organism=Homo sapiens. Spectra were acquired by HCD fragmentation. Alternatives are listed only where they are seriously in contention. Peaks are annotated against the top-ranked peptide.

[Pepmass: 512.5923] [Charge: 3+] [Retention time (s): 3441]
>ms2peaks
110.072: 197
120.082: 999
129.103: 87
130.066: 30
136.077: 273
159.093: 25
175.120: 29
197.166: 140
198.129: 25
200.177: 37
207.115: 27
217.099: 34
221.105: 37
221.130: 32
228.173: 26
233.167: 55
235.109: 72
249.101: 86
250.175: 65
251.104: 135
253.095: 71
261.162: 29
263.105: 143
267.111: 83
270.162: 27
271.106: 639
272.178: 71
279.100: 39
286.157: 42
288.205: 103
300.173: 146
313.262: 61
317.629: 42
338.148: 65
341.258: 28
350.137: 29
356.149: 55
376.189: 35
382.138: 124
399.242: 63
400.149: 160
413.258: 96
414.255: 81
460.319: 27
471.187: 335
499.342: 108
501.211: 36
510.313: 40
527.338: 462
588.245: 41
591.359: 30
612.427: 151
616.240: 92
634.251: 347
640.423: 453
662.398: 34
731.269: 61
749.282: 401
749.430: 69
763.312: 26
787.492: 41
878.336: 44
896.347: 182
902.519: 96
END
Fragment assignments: {"110.072": "imm H", "120.082": "imm F", "136.077": "imm Y", "159.093": "imm W", "200.177": "a(2)+", "207.115": "internal-YA-CO", "228.173": "b(2)+", "233.167": "internal-LF-CO", "235.109": "internal-YA", "249.101": "internal-EH-H2O", "251.104": "internal-DY-CO", "253.095": "y(2)-H2O+", "261.162": "internal-LF", "263.105": "internal-FD", "267.111": "internal-EH", "271.106": "y(2)+", "272.178": "internal-WL-CO", "279.100": "internal-DY", "286.157": "internal-VW", "300.173": "internal-WL", "317.629": "y(5)++", "338.148": "internal-AEH", "350.137": "internal-DYA", "376.189": "internal-LFD", "382.138": "y(3)-H2O+", "399.242": "internal-VWL", "400.149": "y(3)+", "413.258": "internal-WLL", "414.255": "b(3)+", "471.187": "y(4)+", "499.342": "a(4)+", "501.211": "internal-YAEH", "510.313": "b(4)-NH3+", "527.338": "b(4)+", "612.427": "a(5)+", "616.240": "y(5)-H2O+", "634.251": "y(5)+", "640.423": "b(5)+", "731.269": "y(6)-H2O+", "749.282": "y(6)+", "787.492": "b(6)+", "878.336": "y(7)-H2O+", "896.347": "y(7)+", "902.519": "b(7)+"}
Top candidate: KVWLLFDYAEHD
Certainty: almost certain
Close rivals: none close
PTMs: none; Precursor error: +6.1 ppm